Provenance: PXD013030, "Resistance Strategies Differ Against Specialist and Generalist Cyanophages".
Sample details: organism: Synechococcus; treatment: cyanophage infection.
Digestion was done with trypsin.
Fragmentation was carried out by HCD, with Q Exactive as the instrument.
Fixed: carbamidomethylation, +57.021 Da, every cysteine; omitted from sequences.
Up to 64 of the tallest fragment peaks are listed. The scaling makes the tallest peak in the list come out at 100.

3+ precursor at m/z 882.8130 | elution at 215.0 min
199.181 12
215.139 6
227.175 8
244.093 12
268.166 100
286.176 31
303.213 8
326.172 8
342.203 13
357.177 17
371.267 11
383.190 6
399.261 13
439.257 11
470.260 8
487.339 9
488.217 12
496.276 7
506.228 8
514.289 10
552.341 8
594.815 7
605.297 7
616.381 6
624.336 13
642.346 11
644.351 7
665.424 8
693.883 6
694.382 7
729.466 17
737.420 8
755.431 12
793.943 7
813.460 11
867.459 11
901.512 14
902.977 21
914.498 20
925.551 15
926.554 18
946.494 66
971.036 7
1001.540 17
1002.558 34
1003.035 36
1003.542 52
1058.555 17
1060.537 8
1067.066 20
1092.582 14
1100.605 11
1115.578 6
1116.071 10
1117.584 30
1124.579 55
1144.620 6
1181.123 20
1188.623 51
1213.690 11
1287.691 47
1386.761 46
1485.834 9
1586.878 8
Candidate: ATLLDQLSAM(ox)TVVVADTGDLEAIRK
Probability correct: 90%
Mods: oxidation on M10
Chemical formula: C113H196N30O40S
Monoisotopic mass: 2645.3946 Da
Precursor error: +8.5 ppm
Share of listed intensity explained: 86%
Cleavages seen: 19 of 24
Peaks accounted for:
199.181 12 LL-CO internal
215.139 6 TL internal
227.175 8 LL internal
244.093 12 DQ internal
268.166 100 b3-H2O
286.176 31 b3
303.213 8 y2
326.172 8 ?
342.203 13 LLD internal
357.177 17 LDQ internal
371.267 11 a4
383.190 6 ?
399.261 13 b4
439.257 11 ?
470.260 8 LLDQ internal
487.339 9 y4
488.217 12 ?
496.276 7 b5-H2O
506.228 8 ?
514.289 10 b5
552.341 8 ?
594.815 7 y11^2+
605.297 7 ?
616.381 6 y5
624.336 13 b6-H2O
642.346 11 b6
644.351 7 y12^2+
665.424 8 ?
693.883 6 y13^2+
694.382 7 y13^2+ isotope
729.466 17 y6
737.420 8 b7-H2O
755.431 12 b7
793.943 7 y15^2+
813.460 11 ?
867.459 11 y16^2+
901.512 14 y8
902.977 21 y17^2+
914.498 20 y18-CH4SO^2+
925.551 15 ?
926.554 18 ?
946.494 66 y18^2+
971.036 7 y19-CH4SO^2+
1001.540 17 ?
1002.558 34 y9
1003.035 36 y19^2+
1003.542 52 y19^2+ isotope
1058.555 17 y20-NH3^2+
1060.537 8 b10
1067.066 20 y20^2+
1092.582 14 y21-CH4SO^2+
1100.605 11 ?
1115.578 6 y21-H2O^2+
1116.071 10 y21-NH3^2+
1117.584 30 y10
1124.579 55 y21^2+
1144.620 6 ?
1181.123 20 y22^2+
1188.623 51 y11
1213.690 11 ?
1287.691 47 y12
1386.761 46 y13
1485.834 9 y14
1586.878 8 y15